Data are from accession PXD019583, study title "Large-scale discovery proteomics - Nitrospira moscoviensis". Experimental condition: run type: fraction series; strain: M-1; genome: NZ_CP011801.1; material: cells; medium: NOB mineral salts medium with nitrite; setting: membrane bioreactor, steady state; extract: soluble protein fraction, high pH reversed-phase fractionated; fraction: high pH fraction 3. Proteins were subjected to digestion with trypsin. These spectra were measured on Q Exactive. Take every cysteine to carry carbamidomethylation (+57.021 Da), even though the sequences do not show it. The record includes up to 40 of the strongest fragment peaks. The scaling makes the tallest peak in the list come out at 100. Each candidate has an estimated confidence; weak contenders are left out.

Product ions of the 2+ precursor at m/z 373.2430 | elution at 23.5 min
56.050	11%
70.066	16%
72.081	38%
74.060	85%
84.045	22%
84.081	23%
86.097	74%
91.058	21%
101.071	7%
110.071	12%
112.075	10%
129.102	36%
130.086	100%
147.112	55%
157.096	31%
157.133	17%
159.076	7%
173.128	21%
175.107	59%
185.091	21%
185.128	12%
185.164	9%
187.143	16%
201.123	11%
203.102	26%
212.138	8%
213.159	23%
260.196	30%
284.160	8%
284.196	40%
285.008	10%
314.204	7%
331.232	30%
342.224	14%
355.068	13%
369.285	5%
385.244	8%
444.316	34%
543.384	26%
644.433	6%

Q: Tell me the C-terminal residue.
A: Lysine (K).

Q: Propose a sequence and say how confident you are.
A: TTGIILK
Posterior probability: 0.95

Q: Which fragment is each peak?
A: a1 74.060; Imm-K-NH3 84.081; Imm-L/I 86.097; y1-H2O 129.102; y1-NH3 130.086; y1 147.112; TG internal 159.076; a2 175.107; b2-H2O 185.091; b2 203.102; y2 260.196; GII internal 284.196; y6-NH3²⁺ 314.204; TGII internal 385.244; y5 543.384; y6 644.433